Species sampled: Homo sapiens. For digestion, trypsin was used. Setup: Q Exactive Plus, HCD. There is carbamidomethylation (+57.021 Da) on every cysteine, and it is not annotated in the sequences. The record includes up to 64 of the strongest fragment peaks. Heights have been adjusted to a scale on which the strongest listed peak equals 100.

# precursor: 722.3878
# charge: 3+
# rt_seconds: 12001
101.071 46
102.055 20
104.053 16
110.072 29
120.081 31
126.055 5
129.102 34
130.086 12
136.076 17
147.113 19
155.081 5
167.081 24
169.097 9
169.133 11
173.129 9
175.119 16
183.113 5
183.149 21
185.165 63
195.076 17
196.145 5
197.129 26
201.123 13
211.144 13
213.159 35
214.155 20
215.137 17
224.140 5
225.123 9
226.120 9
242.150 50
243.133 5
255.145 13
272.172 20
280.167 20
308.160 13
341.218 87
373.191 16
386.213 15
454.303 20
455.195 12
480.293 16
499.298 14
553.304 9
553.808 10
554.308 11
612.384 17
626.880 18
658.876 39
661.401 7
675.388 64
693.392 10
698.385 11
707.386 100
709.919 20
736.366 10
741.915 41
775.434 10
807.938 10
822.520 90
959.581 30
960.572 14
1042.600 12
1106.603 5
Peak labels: 175.119 y1; 272.172 y2; 386.213 y3; 499.298 y4; 612.384 y5; 822.520 y7; 959.581 y8; 480.293 y8^2+; 1106.603 y9; 553.808 y9^2+; 658.876 y11^2+; 213.159 b2; 341.218 b3; 454.303 b4; 255.145 y2-NH3; 626.880 y11-CH4SO^2+; 693.392 y12-H3PO4^2+; 741.915 y13-H3PO4^2+; 185.165 a2; 183.149 internal-PI-CO; 211.144 internal-PI; 214.155 internal-IQ-CO; 242.150 internal-IQ; 373.191 internal-QLM; 101.071 Q immonium; 104.053 M immonium; 110.072 H immonium; 554.308 y9^2+ iso1
Peptide call: VIQLMPS(ph)PIM(ox)HPLILNPR [confident, 99%]
Formula: C95H162N25O26PS2 | Calculated monoisotopic mass: 2164.1302 Da | Share of listed intensity explained: 56% | Backbone bonds with an ion: 12 of 17 | Source protein: Transcription factor ETV6 (ETV6, P41212) | Location: 265-282 | Species: Homo sapiens